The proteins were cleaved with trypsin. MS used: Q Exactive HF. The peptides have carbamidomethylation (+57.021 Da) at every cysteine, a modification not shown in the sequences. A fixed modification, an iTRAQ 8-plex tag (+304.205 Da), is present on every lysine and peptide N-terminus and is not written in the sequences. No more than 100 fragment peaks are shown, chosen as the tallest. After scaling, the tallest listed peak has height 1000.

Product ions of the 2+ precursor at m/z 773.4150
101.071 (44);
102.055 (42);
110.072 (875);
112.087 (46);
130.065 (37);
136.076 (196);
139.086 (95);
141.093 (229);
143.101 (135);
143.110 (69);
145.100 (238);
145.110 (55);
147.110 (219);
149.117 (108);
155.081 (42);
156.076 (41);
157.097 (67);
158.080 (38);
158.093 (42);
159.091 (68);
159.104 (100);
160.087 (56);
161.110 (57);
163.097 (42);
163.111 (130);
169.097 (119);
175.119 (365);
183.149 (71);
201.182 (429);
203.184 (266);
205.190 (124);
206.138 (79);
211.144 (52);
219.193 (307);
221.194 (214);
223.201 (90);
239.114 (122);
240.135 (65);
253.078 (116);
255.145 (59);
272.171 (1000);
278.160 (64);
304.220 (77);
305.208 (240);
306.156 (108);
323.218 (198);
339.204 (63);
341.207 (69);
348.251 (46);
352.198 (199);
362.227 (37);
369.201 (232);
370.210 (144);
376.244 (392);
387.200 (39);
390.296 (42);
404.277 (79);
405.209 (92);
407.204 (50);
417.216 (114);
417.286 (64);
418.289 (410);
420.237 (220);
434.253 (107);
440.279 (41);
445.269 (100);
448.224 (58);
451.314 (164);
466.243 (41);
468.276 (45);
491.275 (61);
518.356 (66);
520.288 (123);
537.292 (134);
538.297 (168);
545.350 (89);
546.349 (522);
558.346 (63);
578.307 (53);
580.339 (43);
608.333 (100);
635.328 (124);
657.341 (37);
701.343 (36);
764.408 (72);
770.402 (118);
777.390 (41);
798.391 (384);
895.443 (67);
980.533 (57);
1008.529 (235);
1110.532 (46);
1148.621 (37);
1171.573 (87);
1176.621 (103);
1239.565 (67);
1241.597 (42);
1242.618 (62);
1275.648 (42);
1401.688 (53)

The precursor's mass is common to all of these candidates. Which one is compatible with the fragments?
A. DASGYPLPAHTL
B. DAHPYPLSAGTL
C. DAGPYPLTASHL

A, peptide DASGYPLPAHTL.

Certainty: very strong
Peaks accounted for: 370.21 -> y3; 538.30 -> y5; 420.24 -> b1; 491.28 -> b2; 578.31 -> b3; 635.33 -> b4; 798.39 -> b5; 895.44 -> b6; 1008.53 -> b7; 1176.62 -> b9; 657.34 -> b10++; 352.20 -> y3-H2O; 520.29 -> y5-H2O; 980.53 -> a7; 1148.62 -> a9; 764.41 -> p-H2O++; 306.16 -> int PAH; 407.20 -> int PAHT; 110.07 -> imm. H; 136.08 -> imm. Y